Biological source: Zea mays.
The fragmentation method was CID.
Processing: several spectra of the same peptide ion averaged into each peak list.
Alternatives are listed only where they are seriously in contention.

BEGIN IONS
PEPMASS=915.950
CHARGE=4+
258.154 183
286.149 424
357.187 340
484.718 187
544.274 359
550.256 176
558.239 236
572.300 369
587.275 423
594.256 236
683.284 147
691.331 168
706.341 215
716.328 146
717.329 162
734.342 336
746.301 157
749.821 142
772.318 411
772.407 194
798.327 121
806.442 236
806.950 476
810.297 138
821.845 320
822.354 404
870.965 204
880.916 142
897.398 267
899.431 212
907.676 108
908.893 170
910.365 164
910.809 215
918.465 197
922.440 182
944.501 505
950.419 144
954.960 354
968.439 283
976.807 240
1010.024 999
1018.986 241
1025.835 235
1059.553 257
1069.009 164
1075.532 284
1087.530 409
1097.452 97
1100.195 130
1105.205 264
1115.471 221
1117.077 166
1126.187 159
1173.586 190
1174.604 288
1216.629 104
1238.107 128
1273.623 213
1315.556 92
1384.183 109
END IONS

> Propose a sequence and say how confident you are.
#1 VWAETFYAM(+15.99)AENNVMFEGILLKPSMVTPGAEAK [99%]

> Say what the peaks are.
a2 = 258.15, b2 = 286.15, b3 = 357.19, y11²⁺ = 544.27, y6 = 572.30, b5 = 587.28, a6 = 706.34, b6-H2O = 716.33, b6 = 734.34, y8 = 772.41, y16²⁺ = 806.44, y17²⁺ = 870.97, b7 = 897.40, y18²⁺ = 944.50, b8-H2O = 950.42, b8 = 968.44, y19²⁺ = 1010.02, y20²⁺ = 1059.55, y11 = 1087.53, b9-H2O = 1097.45, b9 = 1115.47, y22²⁺ = 1173.59, y23²⁺ = 1238.11, y24²⁺ = 1273.62, b11 = 1315.56

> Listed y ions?
y6, y8, y11, y16, y17, y18, y19, y20, y22, y23 and y24.

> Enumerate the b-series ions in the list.
b2, b3, b5, b6, b7, b8, b9 and b11.